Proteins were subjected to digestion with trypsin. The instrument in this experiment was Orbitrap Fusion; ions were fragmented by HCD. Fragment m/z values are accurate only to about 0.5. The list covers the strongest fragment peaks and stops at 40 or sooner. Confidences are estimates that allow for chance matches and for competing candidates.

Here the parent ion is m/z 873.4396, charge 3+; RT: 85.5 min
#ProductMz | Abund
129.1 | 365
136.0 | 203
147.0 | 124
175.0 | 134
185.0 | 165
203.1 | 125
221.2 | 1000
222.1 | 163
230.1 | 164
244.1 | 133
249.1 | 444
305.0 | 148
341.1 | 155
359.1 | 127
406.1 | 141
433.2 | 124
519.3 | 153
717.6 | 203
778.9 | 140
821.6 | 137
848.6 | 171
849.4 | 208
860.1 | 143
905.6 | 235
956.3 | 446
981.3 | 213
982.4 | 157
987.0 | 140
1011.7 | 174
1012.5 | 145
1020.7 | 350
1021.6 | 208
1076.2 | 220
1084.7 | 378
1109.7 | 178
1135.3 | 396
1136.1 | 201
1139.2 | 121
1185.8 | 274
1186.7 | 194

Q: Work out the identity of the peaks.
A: 147.0: y1, 305.0: y3, 406.1: y4, 519.3: y5, 981.3: y8, 1109.7: y9, 849.4: y15^2, 905.6: y16^2, 956.3: y17^2, 1020.7: y18^2, 1084.7: y19^2, 1135.3: y20^2, 1185.8: y21^2, 249.1: b2, 129.1: y1-18, 433.2: b4-18, 221.2: a2, 982.4: y8 M+1

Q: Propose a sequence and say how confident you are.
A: TFTTQETITNAETAKEWFLTSAK
Probability: 0.99

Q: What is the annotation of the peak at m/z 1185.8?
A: m/z 1185.8 is assigned as y21^2, that is, the last 21 residues (TTQETITNAETAKEWFLTSAK), charge 2+.